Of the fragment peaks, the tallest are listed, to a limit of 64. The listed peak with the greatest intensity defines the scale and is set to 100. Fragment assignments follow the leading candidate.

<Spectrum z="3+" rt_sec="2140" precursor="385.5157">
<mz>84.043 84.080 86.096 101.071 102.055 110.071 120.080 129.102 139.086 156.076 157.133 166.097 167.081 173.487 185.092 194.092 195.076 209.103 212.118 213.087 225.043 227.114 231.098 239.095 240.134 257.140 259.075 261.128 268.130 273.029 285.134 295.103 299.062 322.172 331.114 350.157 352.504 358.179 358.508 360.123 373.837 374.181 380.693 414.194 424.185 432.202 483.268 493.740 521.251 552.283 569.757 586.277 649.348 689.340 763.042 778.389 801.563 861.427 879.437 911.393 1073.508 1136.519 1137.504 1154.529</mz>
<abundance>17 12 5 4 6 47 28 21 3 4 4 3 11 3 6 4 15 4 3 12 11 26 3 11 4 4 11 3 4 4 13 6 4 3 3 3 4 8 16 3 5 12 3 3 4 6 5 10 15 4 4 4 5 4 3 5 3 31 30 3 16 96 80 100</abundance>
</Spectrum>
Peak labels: {"227.114": "y(2)", "374.181": "y(3)", "521.251": "y(4)", "261.128": "y(4) 2+", "649.348": "y(5)", "778.389": "y(6)", "879.437": "y(7)", "209.103": "y(2)-H2O", "380.693": "y(6)-H2O 2+", "861.427": "y(7)-H2O", "259.075": "b(2)-NH3", "360.123": "b(3)-NH3", "911.393": "b(7)-NH3", "101.071": "a(1)", "1154.529": "p", "432.202": "int FFH", "552.283": "int EKFF", "84.080": "immonium K-NH3", "102.055": "immonium E", "110.071": "immonium H", "120.080": "immonium F"}
Possible peptides:
* QM(ox)TEKFFHA	99%
Modifications: oxidation on M2
Calculated monoisotopic mass: 1153.5226 Da
Precursor mass error: +2.3 ppm
Share of listed intensity explained: 44%
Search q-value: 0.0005
Protein's organism: Homo sapiens
Precursor neutral mass: 1153.525 Da
Order not fixed by the main ion series: Q1-M2, H8-A9

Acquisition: The biological material was derived from Homo sapiens. The sample: run type: fraction series; strain: SK-N-MC expressing HLA-A*02:01; material: cells; health: Ewing sarcoma; treatment: untreated; extract: HLA class I peptides (bb7.2 immunoprecipitation); fraction: 9. No digest: the peptides were measured without adding a protease. Run on Orbitrap Fusion.